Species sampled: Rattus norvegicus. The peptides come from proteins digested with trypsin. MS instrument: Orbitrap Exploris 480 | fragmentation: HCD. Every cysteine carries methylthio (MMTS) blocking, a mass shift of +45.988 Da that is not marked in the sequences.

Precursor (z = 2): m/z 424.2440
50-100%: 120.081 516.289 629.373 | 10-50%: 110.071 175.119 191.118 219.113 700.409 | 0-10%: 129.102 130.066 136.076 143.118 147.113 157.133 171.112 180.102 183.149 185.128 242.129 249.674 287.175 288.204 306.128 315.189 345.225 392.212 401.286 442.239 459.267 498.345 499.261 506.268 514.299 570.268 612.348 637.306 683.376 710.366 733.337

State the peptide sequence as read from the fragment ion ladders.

At charge 2+, a precursor m/z of 424.2440 gives a neutral mass of 846.473 Da.

y ladder as read from the C-terminus, with water plus a proton (19.018) as the base:
y1 175.119: +156.101 = R
y2 288.204: +113.085 = L/I
y3 345.225: +57.021 = G
y4 459.267: +114.042 = N
y5 516.289: +57.022 = G
y6 629.373: +113.084 = L/I
y7 700.409: +71.036 = A
MH+ - last y ion: 147.07 = F

We match the spectrum to FALGNGLR, calculated mass 846.471 Da. The ladders do not distinguish L from I.

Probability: 0.99
Fragment annotation:
175.119	y1+ +R
288.204	y2+ +L
345.225	y3+ +G
459.267	y4+ +N
516.289	y5+ +G
629.373	y6+ +L
315.189	y6++
700.409	y7+ +A
219.113	b2+ +FA
442.239	y4-NH3+
499.261	y5-NH3+
612.348	y6-NH3+
191.118	a2+
143.118	int LG-CO
157.133	int AL-CO
171.112	int LG
185.128	int AL
120.081	immonium F